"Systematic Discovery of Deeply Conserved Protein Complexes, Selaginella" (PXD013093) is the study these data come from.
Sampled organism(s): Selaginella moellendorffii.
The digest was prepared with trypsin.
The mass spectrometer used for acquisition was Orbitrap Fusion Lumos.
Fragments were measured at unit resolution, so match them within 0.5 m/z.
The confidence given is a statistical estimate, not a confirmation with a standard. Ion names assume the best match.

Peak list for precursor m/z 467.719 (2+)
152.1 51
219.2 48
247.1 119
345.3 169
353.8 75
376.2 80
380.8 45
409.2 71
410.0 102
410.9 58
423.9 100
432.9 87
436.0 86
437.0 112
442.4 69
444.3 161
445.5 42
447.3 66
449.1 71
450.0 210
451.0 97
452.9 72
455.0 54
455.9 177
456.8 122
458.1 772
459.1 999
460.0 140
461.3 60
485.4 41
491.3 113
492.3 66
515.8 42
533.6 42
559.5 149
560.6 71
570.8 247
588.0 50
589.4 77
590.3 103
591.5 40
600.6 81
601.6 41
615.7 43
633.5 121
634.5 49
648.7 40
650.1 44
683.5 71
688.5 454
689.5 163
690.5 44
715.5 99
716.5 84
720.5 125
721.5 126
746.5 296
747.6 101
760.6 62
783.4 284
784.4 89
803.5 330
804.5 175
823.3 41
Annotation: 459.1 -> precursor-H2O++; 688.5 -> y6; 803.5 -> y7; 804.5 -> y7 iso1; 345.3 -> y3; 689.5 -> y6 iso1; 444.3 -> y4; 559.5 -> y5; 247.1 -> b2; 491.3 -> b4; 590.3 -> b5; 376.2 -> b3; 560.6 -> y5 iso1; 219.2 -> a2; 445.5 -> y4 iso1; 591.5 -> b5 iso1
Proposed peptides:
- MDEDVAVR [0.99]
Formula: C37H63N11O15S
Theoretical neutral mass: 933.4226 Da
Bonds covered: 5 of 7
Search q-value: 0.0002
Observed mass: 933.423 Da
Stretches of unproven order: A6-R8